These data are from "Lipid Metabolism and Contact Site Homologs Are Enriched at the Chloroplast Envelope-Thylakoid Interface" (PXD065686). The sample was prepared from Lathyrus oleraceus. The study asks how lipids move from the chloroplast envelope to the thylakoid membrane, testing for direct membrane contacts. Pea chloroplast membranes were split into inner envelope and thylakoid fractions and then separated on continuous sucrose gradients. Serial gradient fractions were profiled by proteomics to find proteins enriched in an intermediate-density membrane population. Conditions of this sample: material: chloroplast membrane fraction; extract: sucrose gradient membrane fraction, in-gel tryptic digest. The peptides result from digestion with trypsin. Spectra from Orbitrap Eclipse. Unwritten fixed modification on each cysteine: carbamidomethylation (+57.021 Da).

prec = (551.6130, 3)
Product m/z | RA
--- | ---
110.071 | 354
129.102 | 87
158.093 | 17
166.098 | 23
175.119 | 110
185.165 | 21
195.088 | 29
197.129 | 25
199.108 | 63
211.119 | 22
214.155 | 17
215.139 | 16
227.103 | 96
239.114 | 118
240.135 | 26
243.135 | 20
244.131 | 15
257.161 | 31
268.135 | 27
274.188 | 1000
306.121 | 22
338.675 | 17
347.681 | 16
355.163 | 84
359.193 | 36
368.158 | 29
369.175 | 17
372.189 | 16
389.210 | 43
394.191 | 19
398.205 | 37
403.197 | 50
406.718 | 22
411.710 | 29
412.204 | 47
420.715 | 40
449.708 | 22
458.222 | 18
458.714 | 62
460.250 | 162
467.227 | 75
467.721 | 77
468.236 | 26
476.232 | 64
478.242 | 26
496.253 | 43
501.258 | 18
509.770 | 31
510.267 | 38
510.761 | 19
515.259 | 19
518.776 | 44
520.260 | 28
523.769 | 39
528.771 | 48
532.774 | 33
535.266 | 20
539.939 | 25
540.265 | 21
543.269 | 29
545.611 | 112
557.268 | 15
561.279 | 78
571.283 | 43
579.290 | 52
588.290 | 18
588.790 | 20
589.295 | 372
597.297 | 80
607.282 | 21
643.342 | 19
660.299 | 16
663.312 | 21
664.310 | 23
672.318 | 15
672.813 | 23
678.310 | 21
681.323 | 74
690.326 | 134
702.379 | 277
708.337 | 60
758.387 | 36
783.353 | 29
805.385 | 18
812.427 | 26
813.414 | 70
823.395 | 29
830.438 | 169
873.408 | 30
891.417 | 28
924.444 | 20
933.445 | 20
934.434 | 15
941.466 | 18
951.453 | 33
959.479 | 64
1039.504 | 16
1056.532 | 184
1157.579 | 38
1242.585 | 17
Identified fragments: 175.119 (y1 +R), 274.188 (y2 +V), 460.250 (y4 +AD), 589.295 (y5 +E), 702.379 (y6 +I), 830.438 (y7 +Q), 959.479 (y8 +E), 1056.532 (y9 +P), 528.771 (y9²⁺), 1157.579 (y10 +T), 579.290 (y10²⁺), 643.342 (y11²⁺ +K), 758.387 (y13²⁺ +TE), 239.114 (b2 +HT), 368.158 (b3 +E), 496.253 (b4 +K), 597.297 (b5 +T), 347.681 (b6²⁺ +P), 823.395 (b7 +E), 412.204 (b7²⁺), 951.453 (b8 +Q), 476.232 (b8²⁺), 532.774 (b9²⁺ +I), 690.326 (b12²⁺ +EAD), 158.093 (y1-NH3), 257.161 (y2-NH3), 372.189 (y3-NH3), 571.283 (y5-H2O), 812.427 (y7-H2O), 813.414 (y7-NH3), 406.718 (y7-H2O²⁺), 941.466 (y8-H2O), 1039.504 (y9-NH3), 520.260 (y9-NH3²⁺), 478.242 (b4-H2O), 338.675 (b6-H2O²⁺), 805.385 (b7-H2O), 403.197 (b7-H2O²⁺), 933.445 (b8-H2O), 934.434 (b8-NH3), 467.227 (b8-H2O²⁺), 467.721 (b8-NH3²⁺), 523.769 (b9-H2O²⁺), 588.290 (b10-H2O²⁺), 681.323 (b12-H2O²⁺), 211.119 (a2), 545.611 (p-H2O³⁺), 199.108 (int TP), 215.139 (int IE-CO), 227.103 (int PE), 243.135 (int IE), 355.163 (int PEQ), 359.193 (int TEK), 110.071 (immonium H), 588.790 (b10-H2O²⁺+i)
Call: HTEKTPEQIEADVR (99%)
Modifications: none | Bond coverage: 12 of 13 | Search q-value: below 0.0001 | Organism: Pisum sativum | Precursor neutral mass: 1651.817 Da | Order not shown by the fragments: A11-D12